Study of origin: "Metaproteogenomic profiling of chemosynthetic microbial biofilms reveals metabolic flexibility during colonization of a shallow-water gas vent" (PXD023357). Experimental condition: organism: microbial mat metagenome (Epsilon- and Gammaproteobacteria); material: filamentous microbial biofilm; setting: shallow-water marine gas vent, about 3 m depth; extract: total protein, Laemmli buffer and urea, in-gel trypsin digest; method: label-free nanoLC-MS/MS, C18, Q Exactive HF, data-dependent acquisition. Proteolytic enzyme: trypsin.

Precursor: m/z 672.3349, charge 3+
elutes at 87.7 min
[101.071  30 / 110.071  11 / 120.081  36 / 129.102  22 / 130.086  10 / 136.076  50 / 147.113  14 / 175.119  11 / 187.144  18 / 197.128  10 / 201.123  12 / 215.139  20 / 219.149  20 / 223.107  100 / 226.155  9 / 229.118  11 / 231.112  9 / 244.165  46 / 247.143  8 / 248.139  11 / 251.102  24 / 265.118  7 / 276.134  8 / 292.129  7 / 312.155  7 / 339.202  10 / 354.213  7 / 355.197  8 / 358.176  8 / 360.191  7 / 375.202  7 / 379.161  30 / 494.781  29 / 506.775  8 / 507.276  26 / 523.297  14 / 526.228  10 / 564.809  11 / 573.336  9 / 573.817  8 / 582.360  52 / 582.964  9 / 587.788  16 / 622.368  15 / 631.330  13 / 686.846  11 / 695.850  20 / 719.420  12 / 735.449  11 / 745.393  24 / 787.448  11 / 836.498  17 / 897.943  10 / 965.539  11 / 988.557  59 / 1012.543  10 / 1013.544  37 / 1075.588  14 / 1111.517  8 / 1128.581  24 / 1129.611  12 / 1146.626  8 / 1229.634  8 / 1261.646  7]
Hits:
1) SYQFVEDASPTAHPIQPK - 0.99
Chemical formula: C91H135N23O29 | Error: +1.6 ppm | Matched intensity: 66% | Bonds covered: 12 of 17 | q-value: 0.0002
Fragment ions:
101.071 imm. Q
110.071 imm. H
120.081 imm. F
129.102 y1-H2O
130.086 y1-NH3
136.076 imm. Y
147.113 y1
201.123 internal VE-CO
219.149 internal FV-CO
223.107 a2
226.155 y2-H2O
229.118 internal VE
244.165 y2
247.143 internal FV
248.139 internal QF-CO
251.102 b2
276.134 internal QF
292.129 internal YQ
339.202 internal PIQ
354.213 y3-H2O
355.197 y3-NH3
375.202 internal QFV
379.161 b3
494.781 y9^2
526.228 b4
564.809 y11-H2O^2
573.817 y11^2
582.360 y5
631.330 y12^2
686.846 y13-H2O^2
695.850 y13^2
719.420 y6
988.557 y9
1075.588 y10
1146.626 y11
1261.646 y12